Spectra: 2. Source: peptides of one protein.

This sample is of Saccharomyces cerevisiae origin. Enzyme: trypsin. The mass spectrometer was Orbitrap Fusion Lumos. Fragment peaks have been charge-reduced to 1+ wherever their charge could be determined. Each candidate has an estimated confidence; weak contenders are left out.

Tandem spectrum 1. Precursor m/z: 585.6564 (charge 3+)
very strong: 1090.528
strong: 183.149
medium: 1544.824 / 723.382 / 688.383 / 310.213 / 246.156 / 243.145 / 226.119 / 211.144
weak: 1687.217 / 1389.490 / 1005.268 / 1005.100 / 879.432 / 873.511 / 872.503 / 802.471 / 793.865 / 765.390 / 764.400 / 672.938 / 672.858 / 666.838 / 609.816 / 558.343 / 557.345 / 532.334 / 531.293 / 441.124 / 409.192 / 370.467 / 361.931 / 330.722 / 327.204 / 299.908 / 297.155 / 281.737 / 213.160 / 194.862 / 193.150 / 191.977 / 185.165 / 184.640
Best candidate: PIVLNKPNNSFGLDAR
Confidence: very high
Close rivals: none close
Peak assignments:
y10	1090.528
a2	183.149
y14	1544.824
y2	246.156
b2	211.144
y13²⁺	723.382
int NK	243.145
b3	310.213
y12²⁺	666.838
y5	531.293
int IV-CO	185.165
y11²⁺	609.816
int IV	213.160
y7	765.390
y8	879.432
y14-NH3²⁺	764.400
int VLN	327.204

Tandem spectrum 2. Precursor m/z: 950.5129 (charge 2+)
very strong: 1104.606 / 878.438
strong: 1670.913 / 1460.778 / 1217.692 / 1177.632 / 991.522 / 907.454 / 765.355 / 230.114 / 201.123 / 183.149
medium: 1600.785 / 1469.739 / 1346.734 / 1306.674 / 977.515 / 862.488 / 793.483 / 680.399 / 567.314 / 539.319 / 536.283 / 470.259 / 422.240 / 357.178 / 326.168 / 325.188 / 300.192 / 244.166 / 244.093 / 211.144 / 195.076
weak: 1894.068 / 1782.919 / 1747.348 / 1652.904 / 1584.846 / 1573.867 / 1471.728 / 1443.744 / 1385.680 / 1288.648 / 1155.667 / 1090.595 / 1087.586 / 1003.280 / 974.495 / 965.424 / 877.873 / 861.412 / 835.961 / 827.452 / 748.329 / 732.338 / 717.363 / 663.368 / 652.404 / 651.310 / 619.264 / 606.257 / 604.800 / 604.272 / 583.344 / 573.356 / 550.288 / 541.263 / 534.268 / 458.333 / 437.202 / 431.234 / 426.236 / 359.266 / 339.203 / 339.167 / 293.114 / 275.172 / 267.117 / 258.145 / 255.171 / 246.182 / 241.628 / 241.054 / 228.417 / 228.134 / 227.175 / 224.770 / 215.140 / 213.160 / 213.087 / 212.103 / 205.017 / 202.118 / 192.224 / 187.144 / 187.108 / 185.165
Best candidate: TQPINEILILNDNFQK
Confidence: very high
Close rivals: none close
Peak assignments:
y9	1104.606
y7	878.438
y8	991.522
b2	230.114
y14	1670.913
y12	1460.778
y10	1217.692
y6	765.355
int PI-CO	183.149
int PIN	325.188
int PINEI	567.314
int PINEIL	680.399
y11	1346.734
int INE	357.178
int PI	211.144
y4	536.283
int NE	244.093
int INEI	470.259
y3	422.240
y5	651.310
y14²⁺	835.961
y7-NH3	861.412
y9-NH3	1087.586
y13	1573.867
y12-NH3	1443.744
y6-NH3	748.329
y2-NH3	258.145
b2-NH3	213.087
int INE-H2O	339.167
b2-H2O	212.103
y14-NH3²⁺	827.452
y14-H2O	1652.904
y2	275.172
y8-NH3	974.495
int QPI	339.203
int IN	228.134
int IL	227.175
a2	202.118

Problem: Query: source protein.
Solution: Nucleoporin NUP82 (NUP82, P40368).

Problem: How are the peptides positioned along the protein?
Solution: PIVLNKPNNSFGLDAR (163-178), TQPINEILILNDNFQK (482-497).

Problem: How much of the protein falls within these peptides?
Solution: Of the 713 residues in the protein, the peptides cover 32, or 4%.